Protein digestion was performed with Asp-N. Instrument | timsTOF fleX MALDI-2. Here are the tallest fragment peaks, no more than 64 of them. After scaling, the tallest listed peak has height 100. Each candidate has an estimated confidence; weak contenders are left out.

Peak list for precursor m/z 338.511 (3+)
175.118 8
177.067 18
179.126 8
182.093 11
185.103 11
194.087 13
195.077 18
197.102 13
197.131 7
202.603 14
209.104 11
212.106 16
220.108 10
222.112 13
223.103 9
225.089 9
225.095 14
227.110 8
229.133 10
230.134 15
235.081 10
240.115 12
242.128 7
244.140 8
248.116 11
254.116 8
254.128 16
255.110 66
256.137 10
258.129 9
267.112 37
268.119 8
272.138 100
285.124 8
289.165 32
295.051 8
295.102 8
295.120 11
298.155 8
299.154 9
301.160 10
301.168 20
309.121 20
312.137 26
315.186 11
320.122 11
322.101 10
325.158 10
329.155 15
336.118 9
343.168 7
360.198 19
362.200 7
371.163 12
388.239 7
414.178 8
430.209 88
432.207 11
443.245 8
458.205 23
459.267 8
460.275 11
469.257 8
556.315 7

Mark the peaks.
y2-NH3+: 229.133
y4++: 230.134
a2+: 244.140
b2-H2O+: 254.128
b2-NH3+: 255.110
b2+: 272.138
a3+: 301.160
b3+: 329.155
y3-NH3+: 343.168
y3+: 360.198
b4+: 458.205
y4+: 459.267
y5+: 556.315

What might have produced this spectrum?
{"DRGEPVNRA": 0.99}

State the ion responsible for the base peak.
The ion b2+ gives the peak at m/z 272.138; it corresponds to the first 2 residues (DR), charge 1+.

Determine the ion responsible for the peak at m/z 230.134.
m/z 230.134: y4++, the last 4 residues (VNRA), charge 2+.

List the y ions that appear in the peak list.
y3, y4 and y5.

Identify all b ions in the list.
b2, b3 and b4.